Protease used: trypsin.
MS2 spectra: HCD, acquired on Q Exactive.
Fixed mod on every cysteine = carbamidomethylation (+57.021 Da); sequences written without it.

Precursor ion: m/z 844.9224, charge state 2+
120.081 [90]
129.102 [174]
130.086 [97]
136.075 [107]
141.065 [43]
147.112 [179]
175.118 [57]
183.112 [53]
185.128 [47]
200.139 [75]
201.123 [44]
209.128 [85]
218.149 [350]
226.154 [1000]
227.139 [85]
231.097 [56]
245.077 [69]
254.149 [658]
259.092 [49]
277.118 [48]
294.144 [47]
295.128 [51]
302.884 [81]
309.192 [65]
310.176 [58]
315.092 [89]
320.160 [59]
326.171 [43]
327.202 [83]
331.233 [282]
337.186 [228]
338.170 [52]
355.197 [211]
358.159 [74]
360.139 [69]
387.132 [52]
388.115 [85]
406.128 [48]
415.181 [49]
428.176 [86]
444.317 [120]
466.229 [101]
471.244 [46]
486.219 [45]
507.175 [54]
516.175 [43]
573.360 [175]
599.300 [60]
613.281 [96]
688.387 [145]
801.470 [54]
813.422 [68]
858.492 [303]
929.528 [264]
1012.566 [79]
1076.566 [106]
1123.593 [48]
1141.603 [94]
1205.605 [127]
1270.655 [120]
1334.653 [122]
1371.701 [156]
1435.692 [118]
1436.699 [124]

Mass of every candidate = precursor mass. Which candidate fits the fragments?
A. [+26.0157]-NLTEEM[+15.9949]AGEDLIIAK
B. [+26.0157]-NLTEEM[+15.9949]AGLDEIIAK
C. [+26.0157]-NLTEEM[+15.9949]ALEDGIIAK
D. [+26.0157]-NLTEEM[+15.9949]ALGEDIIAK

Best fit: B
The number of matched b and y ions is 15 for A, 17 for B, 14 for C and 15 for D.

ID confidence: 90%
Assignments: y1-H2O at 129.10, y1-NH3 at 130.09, b1 at 141.07, y1 at 147.11, int(IA) at 185.13, y2-H2O at 200.14, y2-NH3 at 201.12, y2 at 218.15, a2 at 226.15, int(TE) at 231.10, int(DE) at 245.08, b2 at 254.15, int(EE) at 259.09, a3 at 327.20, y3 at 331.23, b3-H2O at 337.19, b3-NH3 at 338.17, b3 at 355.20, int(LDE) at 358.16, int(TEE) at 360.14, int(EEM[+15.9949]-H2O) at 388.12, int(EEM[+15.9949]) at 406.13, int(GLDE) at 415.18, y4 at 444.32, b4-H2O at 466.23, int(LDEI) at 471.24, int(TEEM[+15.9949]) at 507.18, y5 at 573.36, b5 at 613.28, y6 at 688.39, y7 at 801.47, y8 at 858.49, y9 at 929.53, y10-CH4SO at 1012.57, y10 at 1076.57, y11-CH4SO at 1141.60, y11 at 1205.61, y12-CH4SO at 1270.66, y12 at 1334.65, y13-CH4SO at 1371.70, y13 at 1435.69, y13 13C at 1436.70